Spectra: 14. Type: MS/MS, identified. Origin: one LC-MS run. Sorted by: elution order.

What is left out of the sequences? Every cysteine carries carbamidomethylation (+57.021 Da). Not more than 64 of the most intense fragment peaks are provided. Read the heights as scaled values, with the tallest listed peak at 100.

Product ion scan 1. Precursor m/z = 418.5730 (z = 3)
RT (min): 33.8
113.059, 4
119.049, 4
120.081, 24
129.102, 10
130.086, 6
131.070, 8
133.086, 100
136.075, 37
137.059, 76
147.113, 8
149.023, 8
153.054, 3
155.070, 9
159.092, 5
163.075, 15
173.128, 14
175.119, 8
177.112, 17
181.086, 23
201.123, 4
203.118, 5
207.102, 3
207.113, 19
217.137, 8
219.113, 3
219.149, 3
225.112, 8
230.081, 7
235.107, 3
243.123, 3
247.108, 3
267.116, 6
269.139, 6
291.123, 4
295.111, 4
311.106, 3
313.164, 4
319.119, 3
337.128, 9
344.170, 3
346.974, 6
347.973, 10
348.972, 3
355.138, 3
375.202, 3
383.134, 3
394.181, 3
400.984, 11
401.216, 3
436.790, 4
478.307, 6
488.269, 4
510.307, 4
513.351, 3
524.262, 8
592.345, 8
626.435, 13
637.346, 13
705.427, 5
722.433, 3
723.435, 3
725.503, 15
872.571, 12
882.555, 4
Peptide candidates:
1) AYM(ox)FVLRPIK | very strong, 99%
PTMs: oxidation on M3; Formula: C60H96N14O13S; Mass error: -2.4 ppm
Explained peaks: 136.075 (imm. Y), 120.081 (imm. F), 207.113 (a2), 725.503 (y6), 626.435 (y5), 872.571 (y7), 129.102 (y1-H2O), 147.113 (y1), 130.086 (y1-NH3), 478.307 (y8-CH4SO++), 510.307 (y8++), 436.790 (y7++), 235.107 (b2), 394.181 (internal-M(ox)FV), 513.351 (y4)

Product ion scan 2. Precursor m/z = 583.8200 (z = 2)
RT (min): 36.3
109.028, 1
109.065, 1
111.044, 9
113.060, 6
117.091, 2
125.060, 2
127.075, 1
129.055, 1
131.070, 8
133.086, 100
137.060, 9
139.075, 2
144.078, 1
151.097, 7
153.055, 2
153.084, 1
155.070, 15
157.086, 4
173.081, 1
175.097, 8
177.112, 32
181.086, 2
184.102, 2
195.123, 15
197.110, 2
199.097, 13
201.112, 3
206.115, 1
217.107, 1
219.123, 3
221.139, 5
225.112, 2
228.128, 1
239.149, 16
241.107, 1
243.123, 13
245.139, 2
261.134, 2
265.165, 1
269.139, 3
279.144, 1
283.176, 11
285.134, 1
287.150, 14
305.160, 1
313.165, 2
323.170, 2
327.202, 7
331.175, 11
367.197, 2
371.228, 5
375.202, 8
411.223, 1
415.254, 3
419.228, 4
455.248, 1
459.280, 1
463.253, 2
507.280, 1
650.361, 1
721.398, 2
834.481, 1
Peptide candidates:
1) FGQLATVFQR | strong, 90%
PTMs: none; Formula: C54H83N15O14; Mass error: +0.9 ppm; Protein match: Acetyl-CoA acetyltransferase 1, isoform A (Acat1, Q9W3N9)
Explained peaks: 721.398 (y6), 305.160 (a3), 834.481 (y7), 650.361 (y5)

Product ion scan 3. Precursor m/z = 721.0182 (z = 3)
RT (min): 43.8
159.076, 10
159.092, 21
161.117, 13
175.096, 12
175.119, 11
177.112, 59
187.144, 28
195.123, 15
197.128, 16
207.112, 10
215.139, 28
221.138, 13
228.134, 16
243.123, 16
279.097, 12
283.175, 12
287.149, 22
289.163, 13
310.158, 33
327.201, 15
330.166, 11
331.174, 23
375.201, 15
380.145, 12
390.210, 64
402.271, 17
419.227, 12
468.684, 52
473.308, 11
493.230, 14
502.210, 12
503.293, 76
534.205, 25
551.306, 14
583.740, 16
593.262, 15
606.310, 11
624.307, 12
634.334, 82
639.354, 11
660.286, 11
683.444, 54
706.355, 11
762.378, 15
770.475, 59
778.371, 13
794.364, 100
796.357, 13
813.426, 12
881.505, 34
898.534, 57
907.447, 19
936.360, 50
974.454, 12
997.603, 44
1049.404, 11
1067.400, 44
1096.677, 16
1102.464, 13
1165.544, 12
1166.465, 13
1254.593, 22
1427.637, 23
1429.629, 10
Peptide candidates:
1) ITDYIKFDSGNLCMITGGR | very strong, 99%
PTMs: only the fixed ones; Formula: C93H149N25O30S2; Mass error: -0.7 ppm; Protein match: Small ribosomal subunit protein eS4 (RpS4, P41042)
Explained peaks: 794.364 (y7), 634.334 (y6), 503.293 (y5), 390.210 (y4), 215.139 (b2), 187.144 (a2), 1427.637 (y13), 1254.593 (b11), 907.447 (y8), 197.128 (b2-H2O), 493.230 (b4), 778.371 (y14++), 289.163 (y3), 380.145 (internal-TDY), 1165.544 (y11), 606.310 (b5), 175.119 (y1), 330.166 (b3)

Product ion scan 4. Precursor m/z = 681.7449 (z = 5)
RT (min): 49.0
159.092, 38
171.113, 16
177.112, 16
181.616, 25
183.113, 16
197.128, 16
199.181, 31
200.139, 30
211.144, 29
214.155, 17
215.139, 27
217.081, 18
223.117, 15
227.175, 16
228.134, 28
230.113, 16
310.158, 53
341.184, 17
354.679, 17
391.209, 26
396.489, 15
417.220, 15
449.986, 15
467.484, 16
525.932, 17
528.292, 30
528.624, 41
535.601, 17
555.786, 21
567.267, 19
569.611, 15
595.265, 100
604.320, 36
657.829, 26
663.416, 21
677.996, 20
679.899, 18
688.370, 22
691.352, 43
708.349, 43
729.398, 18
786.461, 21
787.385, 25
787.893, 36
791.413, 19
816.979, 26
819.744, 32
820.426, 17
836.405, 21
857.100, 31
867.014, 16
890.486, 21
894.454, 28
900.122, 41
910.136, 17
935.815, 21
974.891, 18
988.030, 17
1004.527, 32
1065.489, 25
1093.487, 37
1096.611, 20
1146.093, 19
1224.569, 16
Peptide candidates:
1) RAYM(ox)GLQIDYDLRGDYILEVNAKSPFGQR | strong, 90%
PTMs: oxidation on M4; Formula: C151H234N42O46S; Mass error: -3.0 ppm
Explained peaks: 595.265 (b5), 691.352 (y6), 708.349 (b6), 604.320 (y5), 1004.527 (y9), 857.100 (y22+++), 391.209 (b3), 688.370 (y18+++), 890.486 (y8), 836.405 (b7), 567.267 (a5), 354.679 (b6++)

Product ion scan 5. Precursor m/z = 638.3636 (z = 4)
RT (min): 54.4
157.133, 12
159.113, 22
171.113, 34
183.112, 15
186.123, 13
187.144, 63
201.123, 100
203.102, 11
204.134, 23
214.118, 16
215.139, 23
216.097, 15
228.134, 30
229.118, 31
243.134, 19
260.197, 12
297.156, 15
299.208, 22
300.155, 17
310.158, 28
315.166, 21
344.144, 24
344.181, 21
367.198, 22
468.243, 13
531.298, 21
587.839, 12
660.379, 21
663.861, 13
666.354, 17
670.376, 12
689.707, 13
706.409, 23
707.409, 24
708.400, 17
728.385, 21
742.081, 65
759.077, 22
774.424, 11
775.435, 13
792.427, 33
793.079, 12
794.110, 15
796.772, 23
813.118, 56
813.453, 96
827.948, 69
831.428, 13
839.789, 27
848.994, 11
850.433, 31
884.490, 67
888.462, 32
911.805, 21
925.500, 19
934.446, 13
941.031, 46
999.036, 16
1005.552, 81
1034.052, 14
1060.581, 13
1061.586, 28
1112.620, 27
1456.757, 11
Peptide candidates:
1) IGGVTLEILAKEGLQRYQLTYGK | very strong, 99%
PTMs: none; Formula: C116H192N30O34; Mass error: +1.4 ppm; Protein match: Glutamate synthase [NADH] (Glts, M9NFH8)
Explained peaks: 813.453 (y22+++ isotope), 1005.552 (y17++), 827.948 (y14++), 884.490 (y15++), 742.081 (y19+++), 813.118 (y22+++), 941.031 (y16++), 171.113 (b2), 792.427 (y13++), 228.134 (b3), 1112.620 (y19++), 204.134 (y2), 367.198 (y3), 315.166 (internal-KEG), 728.385 (y12++), 344.181 (internal-TLE), 708.400 (y18+++), 300.155 (internal-EGL), 214.118 (internal-GGV), 794.110 (y21+++), 297.156 (internal-KEG-H2O), 663.861 (y11++), 468.243 (y4), 186.123 (y2-H2O), 670.376 (b7)

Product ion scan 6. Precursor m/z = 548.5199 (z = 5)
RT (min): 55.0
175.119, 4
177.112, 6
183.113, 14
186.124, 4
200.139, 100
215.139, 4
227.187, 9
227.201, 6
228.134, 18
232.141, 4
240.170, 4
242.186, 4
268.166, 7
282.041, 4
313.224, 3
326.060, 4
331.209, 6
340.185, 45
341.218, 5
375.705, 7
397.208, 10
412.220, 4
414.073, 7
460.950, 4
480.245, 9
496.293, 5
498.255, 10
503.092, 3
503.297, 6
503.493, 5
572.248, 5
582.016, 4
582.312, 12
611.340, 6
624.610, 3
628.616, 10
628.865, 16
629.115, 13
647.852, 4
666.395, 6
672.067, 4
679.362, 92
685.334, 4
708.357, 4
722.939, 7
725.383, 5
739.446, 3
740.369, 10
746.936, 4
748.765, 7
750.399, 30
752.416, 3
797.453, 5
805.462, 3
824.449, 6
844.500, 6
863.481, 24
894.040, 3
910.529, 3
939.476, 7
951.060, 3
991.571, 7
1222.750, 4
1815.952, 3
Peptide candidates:
1) NIPGIETINVDKLNLLKLAPGGHVGR | very strong, 99%
PTMs: none; Formula: C122H208N36O35; Mass error: +1.0 ppm; Protein match: Large ribosomal subunit protein uL4 (RpL4, P09180)
Explained peaks: 200.139 (a2), 679.362 (y7), 340.185 (y7++), 750.399 (y8), 863.481 (y9), 228.134 (b2), 582.312 (y6), 498.255 (internal-PGIET), 397.208 (internal-PGIE), 268.166 (internal-IPG), 748.765 (y21+++), 375.705 (y8++), 991.571 (y10), 722.939 (y14++), 844.500 (y16++), 331.209 (y3), 503.297 (y24^5 isotope), 666.395 (y13++), 611.340 (internal-PGIETI), 341.218 (internal-LNL), 725.383 (b7), 503.493 (y24^5 2nd isotope), 496.293 (y10++), 215.139 (internal-TI), 232.141 (y2), 242.186 (internal-KL), 672.067 (y19+++), 647.852 (b12++), 175.119 (y1), 708.357 (b7-NH3), 805.462 (y23+++), 752.416 (b14-H2O++), 894.040 (y17++), 951.060 (y18++), 313.224 (internal-KLA), 503.092 (y24^5)

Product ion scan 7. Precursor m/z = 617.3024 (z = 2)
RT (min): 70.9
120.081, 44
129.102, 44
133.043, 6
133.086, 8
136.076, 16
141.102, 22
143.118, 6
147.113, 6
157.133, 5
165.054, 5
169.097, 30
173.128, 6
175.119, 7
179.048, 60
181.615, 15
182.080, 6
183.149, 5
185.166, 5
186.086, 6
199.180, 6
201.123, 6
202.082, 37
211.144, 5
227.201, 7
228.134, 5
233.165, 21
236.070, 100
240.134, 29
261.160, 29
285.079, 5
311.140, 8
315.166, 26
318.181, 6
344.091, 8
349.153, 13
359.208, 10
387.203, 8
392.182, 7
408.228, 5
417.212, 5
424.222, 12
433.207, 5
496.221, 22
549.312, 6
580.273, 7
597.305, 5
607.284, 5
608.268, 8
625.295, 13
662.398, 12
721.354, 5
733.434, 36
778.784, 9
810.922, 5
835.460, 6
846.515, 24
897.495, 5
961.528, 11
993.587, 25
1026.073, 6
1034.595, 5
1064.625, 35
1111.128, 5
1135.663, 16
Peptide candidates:
1) SNIYFIFLGC | very strong, 99%
PTMs: only the fixed ones; Formula: C59H84N12O15S; Mass error: +0.2 ppm; Protein match: Kazal-like domain-containing protein (Dmel\CG15721, Q9VYH8)
Explained peaks: 236.070 (y2), 179.048 (y1), 120.081 (imm. F), 202.082 (b2), 315.166 (b3), 496.221 (y4), 136.076 (imm. Y), 349.153 (y3), 625.295 (b5), 424.222 (internal-IYF), 608.268 (b5-NH3), 133.043 (imm. C(cam)), 318.181 (internal-FLG), 721.354 (b6-NH3), 597.305 (a5), 607.284 (b5-H2O), 408.228 (internal-FIF)

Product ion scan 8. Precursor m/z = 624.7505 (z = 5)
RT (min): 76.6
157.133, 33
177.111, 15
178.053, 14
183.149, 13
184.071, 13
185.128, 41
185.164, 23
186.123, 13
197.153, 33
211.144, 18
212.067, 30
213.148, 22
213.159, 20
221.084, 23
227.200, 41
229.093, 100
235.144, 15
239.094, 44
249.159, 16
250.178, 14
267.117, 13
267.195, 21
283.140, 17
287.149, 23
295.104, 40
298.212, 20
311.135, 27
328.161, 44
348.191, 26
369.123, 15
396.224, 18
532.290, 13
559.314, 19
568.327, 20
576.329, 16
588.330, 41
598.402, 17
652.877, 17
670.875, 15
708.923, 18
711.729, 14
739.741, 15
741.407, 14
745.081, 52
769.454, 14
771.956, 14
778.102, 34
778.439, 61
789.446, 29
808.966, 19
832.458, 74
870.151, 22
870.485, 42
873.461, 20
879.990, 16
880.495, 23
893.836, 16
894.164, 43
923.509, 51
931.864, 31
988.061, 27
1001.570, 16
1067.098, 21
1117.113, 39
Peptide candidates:
1) NNVLALYVTSAKSAAAELKIFREAAEAIR | strong, 90%
PTMs: none; Formula: C139H231N39O42; Mass error: +0.7 ppm
Explained peaks: 229.093 (b2), 832.458 (y23+++), 778.439 (y22+++ isotope), 745.081 (y21+++), 923.509 (y17++), 328.161 (b3), 894.164 (y25+++ isotope), 870.485 (y24+++ isotope), 588.330 (y10++), 1117.113 (y21++), 778.102 (y22+++), 212.067 (b2-NH3), 311.135 (b3-NH3), 348.191 (internal-ALY), 880.495 (y16++ isotope), 870.151 (y24+++), 298.212 (internal-LAL), 559.314 (y5), 808.966 (y14++), 708.923 (y12++), 879.990 (y16++), 893.836 (y25+++)

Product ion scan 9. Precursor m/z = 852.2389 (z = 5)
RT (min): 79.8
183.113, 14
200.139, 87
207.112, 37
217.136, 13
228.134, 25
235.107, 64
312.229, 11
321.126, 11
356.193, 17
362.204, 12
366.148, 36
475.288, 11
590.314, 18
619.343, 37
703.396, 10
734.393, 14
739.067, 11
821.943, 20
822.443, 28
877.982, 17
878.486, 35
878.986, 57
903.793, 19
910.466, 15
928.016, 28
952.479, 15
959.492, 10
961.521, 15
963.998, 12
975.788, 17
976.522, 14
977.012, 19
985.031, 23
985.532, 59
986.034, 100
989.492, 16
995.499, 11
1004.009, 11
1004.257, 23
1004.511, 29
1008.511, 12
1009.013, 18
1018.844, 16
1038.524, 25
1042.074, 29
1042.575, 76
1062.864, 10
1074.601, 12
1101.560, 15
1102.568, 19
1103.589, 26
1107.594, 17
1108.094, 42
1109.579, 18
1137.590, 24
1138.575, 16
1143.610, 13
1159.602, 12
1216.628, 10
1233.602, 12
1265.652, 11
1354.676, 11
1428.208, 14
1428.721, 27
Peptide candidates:
1) NLQLQHLNIEAQFFEDVYKLEQKYQVQYQPLFDK | very strong, 99%
PTMs: none; Formula: C198H294N48O57; Mass error: -0.0 ppm; Protein match: Nucleosome assembly protein NAP-1 (Nap1, Q24150)
Explained peaks: 200.139 (a2), 619.343 (y5), 1428.721 (y11), 1038.524 (y8), 228.134 (b2), 1137.590 (y9), 1109.579 (y17++), 356.193 (b3), 1018.844 (y24+++), 910.466 (y7), 961.521 (b8), 952.479 (y22+++), 734.393 (b6), 1428.208 (y22++), 963.998 (y15++), 1074.601 (b9), 1354.676 (y21++), 1265.652 (y10), 1216.628 (y19++)

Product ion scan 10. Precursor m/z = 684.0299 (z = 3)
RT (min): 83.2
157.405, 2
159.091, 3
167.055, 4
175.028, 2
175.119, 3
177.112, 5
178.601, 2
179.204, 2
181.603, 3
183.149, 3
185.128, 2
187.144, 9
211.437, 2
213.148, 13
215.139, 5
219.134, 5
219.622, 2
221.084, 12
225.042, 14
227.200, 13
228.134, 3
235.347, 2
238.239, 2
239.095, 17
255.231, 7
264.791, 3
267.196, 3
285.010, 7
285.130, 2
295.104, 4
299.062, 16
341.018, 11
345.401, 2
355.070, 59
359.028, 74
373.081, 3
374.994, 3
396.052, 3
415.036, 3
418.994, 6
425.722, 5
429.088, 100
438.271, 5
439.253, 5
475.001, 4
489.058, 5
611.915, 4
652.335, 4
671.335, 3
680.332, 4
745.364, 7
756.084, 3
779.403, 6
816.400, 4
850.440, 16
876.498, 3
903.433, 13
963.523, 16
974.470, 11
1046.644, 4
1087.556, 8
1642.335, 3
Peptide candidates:
1) RTSTYAVAIIASAFFFER | very strong, 99%
PTMs: none; Formula: C96H144N24O26; Mass error: -0.2 ppm
Explained peaks: 850.440 (b8), 963.523 (b9), 903.433 (y7), 974.470 (y8), 1087.556 (y9), 745.364 (y5), 779.403 (b7), 425.722 (b8++), 680.332 (b6), 816.400 (y6), 652.335 (a6), 175.119 (y1)

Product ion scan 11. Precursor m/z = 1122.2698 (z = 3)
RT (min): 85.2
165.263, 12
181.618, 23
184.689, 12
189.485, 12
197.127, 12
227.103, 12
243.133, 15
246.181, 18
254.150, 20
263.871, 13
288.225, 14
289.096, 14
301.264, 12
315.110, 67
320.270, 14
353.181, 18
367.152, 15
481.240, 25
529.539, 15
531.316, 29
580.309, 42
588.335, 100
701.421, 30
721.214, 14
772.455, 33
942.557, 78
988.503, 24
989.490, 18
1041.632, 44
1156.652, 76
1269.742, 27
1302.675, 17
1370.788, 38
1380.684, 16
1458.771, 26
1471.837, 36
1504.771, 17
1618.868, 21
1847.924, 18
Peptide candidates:
1) ELGAQVYQVTKQLCQFTTIDVGLAIGGLDVK | strong, 90%
PTMs: only the fixed ones; Formula: C150H246N38O47S; Mass error: +3.8 ppm; Protein match: RNA helicase (Rs1, Q7JQN4)
Explained peaks: 588.335 (y6), 942.557 (y10), 1156.652 (y12), 1041.632 (y11), 580.309 (b6-H2O), 1370.788 (y14), 1471.837 (y15), 772.455 (y8), 701.421 (y7), 531.316 (y5), 1269.742 (y13), 1458.771 (b13), 481.240 (b5-H2O), 988.503 (b9), 989.490 (b17-NH3++), 353.181 (b4-H2O), 246.181 (y2), 243.133 (b2), 289.096 (internal-CQ)

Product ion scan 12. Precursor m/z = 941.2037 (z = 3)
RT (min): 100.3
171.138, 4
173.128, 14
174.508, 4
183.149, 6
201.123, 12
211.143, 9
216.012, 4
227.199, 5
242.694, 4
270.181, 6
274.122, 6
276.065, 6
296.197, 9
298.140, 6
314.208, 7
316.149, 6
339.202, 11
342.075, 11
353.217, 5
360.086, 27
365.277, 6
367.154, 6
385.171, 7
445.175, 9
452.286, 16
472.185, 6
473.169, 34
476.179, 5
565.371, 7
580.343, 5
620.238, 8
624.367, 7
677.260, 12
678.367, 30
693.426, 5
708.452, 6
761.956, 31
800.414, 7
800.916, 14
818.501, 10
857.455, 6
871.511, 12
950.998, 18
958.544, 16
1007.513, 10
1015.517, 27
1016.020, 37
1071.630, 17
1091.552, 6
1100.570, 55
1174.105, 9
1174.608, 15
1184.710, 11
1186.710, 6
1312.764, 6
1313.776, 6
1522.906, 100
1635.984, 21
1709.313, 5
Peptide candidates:
1) TVDCLQGVLTVIPLQLLSYHIAVLR | strong, 90%
PTMs: only the fixed ones; Formula: C129H217N33O35S; Mass error: -1.5 ppm; Protein match: glutamine--fructose-6-phosphate transaminase (isomerizing) (Gfat2, Q9VAW3)
Explained peaks: 1522.906 (y13), 761.956 (y13++), 1635.984 (y14), 1071.630 (y9), 452.286 (internal-IPLQ), 958.544 (y8), 173.128 (a2), 871.511 (y7), 201.123 (b2), 339.202 (internal-PLQ), 1184.710 (y10), 818.501 (y14++), 296.197 (internal-VLT-H2O), 565.371 (internal-PLQLL), 314.208 (internal-VLT), 270.181 (internal-GVL), 1313.776 (y11 isotope), 1312.764 (y11), 708.452 (y6), 316.149 (b3), 298.140 (b3-H2O), 476.179 (b4)

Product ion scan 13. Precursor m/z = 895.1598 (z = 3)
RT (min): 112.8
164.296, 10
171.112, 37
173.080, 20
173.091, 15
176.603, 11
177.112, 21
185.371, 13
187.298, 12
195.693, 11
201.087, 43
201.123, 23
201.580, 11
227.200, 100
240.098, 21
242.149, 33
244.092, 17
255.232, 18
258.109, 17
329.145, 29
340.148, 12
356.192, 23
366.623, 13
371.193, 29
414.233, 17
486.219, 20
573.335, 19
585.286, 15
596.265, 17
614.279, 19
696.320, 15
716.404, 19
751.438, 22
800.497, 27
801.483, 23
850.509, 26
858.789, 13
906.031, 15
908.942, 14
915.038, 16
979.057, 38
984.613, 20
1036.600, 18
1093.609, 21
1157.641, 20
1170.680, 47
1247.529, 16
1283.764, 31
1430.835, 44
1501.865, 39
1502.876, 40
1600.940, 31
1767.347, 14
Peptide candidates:
1) GLAEQDIEQVVAFIDAALKVGVQAAK | very strong, 99%
PTMs: none; Formula: C120H199N31O38; Mass error: -0.6 ppm
Explained peaks: 1170.680 (y12), 1430.835 (y14), 201.087 (internal-AE), 1502.876 (y15 isotope), 1501.865 (y15), 979.057 (y19++), 171.112 (b2), 242.149 (b3), 1283.764 (y13), 1600.940 (y16), 329.145 (internal-AEQ), 371.193 (b4), 800.497 (y8), 850.509 (y17++), 356.192 (internal-GVQA), 201.123 (y2-NH3), 751.438 (y15++), 240.098 (internal-EQ-H2O), 486.219 (internal-EQDI), 984.613 (y10), 614.279 (b6), 573.335 (y6), 244.092 (internal-QD), 258.109 (internal-EQ), 596.265 (b6-H2O), 173.091 (internal-AE-CO), 906.031 (y18-NH3++)

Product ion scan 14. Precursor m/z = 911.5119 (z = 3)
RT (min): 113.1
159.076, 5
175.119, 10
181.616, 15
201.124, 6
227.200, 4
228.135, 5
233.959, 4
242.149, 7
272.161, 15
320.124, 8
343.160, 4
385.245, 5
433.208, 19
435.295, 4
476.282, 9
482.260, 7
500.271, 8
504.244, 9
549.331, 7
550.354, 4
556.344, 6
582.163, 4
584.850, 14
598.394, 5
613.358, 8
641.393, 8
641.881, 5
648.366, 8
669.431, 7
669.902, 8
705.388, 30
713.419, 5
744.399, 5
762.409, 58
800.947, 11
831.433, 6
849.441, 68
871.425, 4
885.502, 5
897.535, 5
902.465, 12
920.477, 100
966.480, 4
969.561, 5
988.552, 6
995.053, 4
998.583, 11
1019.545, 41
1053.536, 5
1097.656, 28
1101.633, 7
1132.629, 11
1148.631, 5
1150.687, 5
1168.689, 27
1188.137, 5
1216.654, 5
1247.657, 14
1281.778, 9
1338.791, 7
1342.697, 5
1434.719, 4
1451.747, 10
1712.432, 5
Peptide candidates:
1) TGLLDLGKSLVALGFDLVASGGTATSLR | very strong, 99%
PTMs: none; Formula: C121H206N32O39; Mass error: +0.7 ppm; Protein match: Bifunctional purine biosynthesis protein ATIC (BEST:GH11240, Q9VC18)
Explained peaks: 920.477 (y10), 849.441 (y9), 762.409 (y8), 1019.545 (y11), 705.388 (y7), 1097.656 (b11), 1168.689 (b12), 433.208 (internal-LGFD), 272.161 (b3), 584.850 (b12++), 1247.657 (y13), 902.465 (y10-H2O), 1132.629 (y12), 998.583 (b10), 800.947 (b16++), 1451.747 (y15), 175.119 (y1), 476.282 (y4), 1281.778 (b13), 648.366 (y6), 613.358 (b6), 500.271 (b5), 320.124 (internal-GFD), 669.902 (b14++), 641.393 (b13++), 1338.791 (b14), 549.331 (b11++), 482.260 (b5-H2O), 242.149 (internal-ALG), 831.433 (y9-H2O), 201.124 (internal-SL), 744.399 (y8-H2O), 885.502 (b9), 159.076 (b2), 1150.687 (b12-H2O), 385.245 (b4), 1434.719 (y15-NH3)

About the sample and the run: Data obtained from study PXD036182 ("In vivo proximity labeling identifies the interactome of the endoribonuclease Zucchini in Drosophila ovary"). Organism of origin: Drosophila melanogaster. Sample conditions: material: ovary; extract: streptavidin-enriched biotinylated peptides. Proteins were subjected to digestion with trypsin. The mass spectrometer used was Orbitrap Eclipse, with HCD as the fragmentation method.